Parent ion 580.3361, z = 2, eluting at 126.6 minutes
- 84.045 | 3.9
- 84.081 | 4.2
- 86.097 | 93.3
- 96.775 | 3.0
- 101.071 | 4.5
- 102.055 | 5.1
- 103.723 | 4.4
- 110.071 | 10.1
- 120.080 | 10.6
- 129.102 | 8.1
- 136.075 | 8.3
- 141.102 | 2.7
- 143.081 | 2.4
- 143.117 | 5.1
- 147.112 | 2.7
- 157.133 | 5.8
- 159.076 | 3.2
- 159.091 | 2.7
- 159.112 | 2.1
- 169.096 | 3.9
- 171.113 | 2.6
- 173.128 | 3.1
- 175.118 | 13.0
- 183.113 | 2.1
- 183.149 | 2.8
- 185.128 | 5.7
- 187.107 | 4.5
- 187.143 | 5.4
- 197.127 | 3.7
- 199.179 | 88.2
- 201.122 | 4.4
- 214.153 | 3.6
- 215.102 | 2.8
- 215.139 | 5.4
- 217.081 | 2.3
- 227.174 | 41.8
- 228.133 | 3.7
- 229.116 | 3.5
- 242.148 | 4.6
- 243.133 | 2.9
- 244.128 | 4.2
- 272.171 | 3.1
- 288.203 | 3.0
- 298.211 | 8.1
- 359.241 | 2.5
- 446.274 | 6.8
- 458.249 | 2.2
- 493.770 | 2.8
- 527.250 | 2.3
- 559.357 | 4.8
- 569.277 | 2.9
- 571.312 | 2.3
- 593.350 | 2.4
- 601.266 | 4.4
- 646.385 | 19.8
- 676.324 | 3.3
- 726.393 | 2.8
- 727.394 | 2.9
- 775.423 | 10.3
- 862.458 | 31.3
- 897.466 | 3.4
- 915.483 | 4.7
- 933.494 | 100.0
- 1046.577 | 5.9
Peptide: IIASESISAIR (65%); alternatively IIASESISALR (35%)
Ion assignments for the first candidate: 175.118 (y1+); 288.203 (y2+); 359.241 (y3+); 446.274 (y4+); 559.357 (y5+); 646.385 (y6+); 775.423 (y7+); 862.458 (y8+); 933.494 (y9+); 1046.577 (y10+); 227.174 (b2+); 298.211 (b3+); 915.483 (y9-H2O+); 458.249 (y9-H2O++); 199.179 (a2+); 157.133 (int(IA-CO)); 159.076 (int(AS)); 173.128 (int(SI-CO)); 183.113 (int(SI-H2O)); 185.128 (int(IA)); 201.122 (int(SI)); 217.081 (int(SE)); 84.045 (immonium E-H2O); 86.097 (immonium L/I); 102.055 (immonium E)

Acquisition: Conditions of this sample: organism: Synechococcus; treatment: cyanophage infection. Enzyme: trypsin. Spectra were recorded on Q Exactive using HCD fragmentation.